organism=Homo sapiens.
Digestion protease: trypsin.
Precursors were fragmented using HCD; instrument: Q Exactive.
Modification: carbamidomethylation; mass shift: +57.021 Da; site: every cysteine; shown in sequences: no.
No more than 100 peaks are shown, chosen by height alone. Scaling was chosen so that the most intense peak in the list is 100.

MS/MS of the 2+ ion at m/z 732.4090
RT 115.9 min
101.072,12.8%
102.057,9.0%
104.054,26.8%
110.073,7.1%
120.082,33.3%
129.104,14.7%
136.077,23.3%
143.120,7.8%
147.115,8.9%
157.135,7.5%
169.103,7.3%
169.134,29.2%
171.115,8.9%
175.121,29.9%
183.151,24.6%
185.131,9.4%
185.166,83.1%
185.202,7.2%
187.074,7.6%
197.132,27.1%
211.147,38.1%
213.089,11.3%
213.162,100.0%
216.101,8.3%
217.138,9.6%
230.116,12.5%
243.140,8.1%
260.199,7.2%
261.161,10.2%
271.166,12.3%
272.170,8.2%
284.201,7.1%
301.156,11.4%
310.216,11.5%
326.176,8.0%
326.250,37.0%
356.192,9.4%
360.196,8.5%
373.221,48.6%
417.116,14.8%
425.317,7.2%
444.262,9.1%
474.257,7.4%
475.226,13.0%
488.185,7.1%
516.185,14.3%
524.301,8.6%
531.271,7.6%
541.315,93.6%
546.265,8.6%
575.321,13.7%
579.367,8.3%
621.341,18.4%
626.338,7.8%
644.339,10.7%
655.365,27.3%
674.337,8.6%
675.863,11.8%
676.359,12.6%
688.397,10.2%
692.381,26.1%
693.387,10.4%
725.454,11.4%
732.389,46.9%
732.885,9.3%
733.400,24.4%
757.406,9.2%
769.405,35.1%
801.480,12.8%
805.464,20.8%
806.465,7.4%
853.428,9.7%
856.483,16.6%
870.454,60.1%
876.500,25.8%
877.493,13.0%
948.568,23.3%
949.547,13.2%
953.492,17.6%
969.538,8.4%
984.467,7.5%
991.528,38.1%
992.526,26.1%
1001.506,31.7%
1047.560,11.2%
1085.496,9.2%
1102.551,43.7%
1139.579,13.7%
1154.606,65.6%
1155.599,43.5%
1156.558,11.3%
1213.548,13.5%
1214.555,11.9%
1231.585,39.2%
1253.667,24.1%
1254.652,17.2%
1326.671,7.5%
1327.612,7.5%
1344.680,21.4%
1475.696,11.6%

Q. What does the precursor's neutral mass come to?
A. Take the m/z, subtract 1.00728, multiply what remains by 2, and you get 1462.803 Da.

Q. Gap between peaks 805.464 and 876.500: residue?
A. Observed 71.036, residue mass 71.037, matched to alanine (A).

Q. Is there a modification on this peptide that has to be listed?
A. No modification to report.

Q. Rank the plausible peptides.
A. LPVYDALAGEFIR, 99%

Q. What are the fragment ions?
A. 102.06 E immonium, 120.08 F immonium, 136.08 Y immonium, 175.12 y1, 183.15 a2, 211.15 b2, 310.22 b3, 360.20 PVY internal, 475.23 PVYD internal, 546.27 PVYDA internal, 621.34 y5, 675.86 y12^2, 676.36 y12^2 13C, 692.38 y6, 693.39 y6 13C, 805.46 y7, 806.47 y7 13C, 876.50 y8, 991.53 y9, 992.53 y9 13C, 1154.61 y10, 1155.60 y10 13C, 1253.67 y11

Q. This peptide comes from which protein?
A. Endoplasmic reticulum resident protein 29 (ERP29, P30040), residues 158 to 170.